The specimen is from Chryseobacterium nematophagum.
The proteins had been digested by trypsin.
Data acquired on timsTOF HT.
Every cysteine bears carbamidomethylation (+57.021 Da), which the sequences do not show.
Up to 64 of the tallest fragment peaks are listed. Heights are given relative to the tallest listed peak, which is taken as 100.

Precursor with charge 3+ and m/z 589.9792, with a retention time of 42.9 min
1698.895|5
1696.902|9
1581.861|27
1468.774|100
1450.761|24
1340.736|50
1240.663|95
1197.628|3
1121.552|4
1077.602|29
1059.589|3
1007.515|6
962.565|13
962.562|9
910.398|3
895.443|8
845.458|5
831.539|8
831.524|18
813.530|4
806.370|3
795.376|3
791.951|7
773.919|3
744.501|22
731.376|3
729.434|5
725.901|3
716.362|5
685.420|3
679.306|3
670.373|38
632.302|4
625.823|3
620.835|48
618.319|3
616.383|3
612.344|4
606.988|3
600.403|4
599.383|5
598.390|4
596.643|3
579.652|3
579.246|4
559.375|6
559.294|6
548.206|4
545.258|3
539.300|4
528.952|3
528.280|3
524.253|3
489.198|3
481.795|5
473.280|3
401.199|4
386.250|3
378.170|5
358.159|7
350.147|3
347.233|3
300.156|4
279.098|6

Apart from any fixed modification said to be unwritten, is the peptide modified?
Negative.

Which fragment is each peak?
ion	m/z
int(YD)	279.098
b3	300.156
y3	347.233
int(DIE)	358.159
int(VYD)	378.170
y9-NH3++	473.280
y9++	481.795
y10++	539.300
y5	559.375
y11++	620.835
y12++	670.373
y7	744.501
b7	806.370
y8-H2O	813.530
y8	831.524
y9	962.565
y10-H2O	1059.589
y10	1077.602
y11	1240.663
y13-H2O	1450.761
y13	1468.774
y14	1581.861
y15	1696.902

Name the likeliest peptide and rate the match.
* ADIEVYDMSGKLVISK (0.99)

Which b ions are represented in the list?
b3 and b7.

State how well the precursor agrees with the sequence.
The expected m/z is 589.9781, making the error +1.9 ppm.

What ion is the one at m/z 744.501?
The identity of the m/z 744.501 peak is y7: the last 7 residues (GKLVISK), charge 1+.

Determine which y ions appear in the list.
y3, y5, y7, y8, y9, y10, y11, y12, y13, y14 and y15.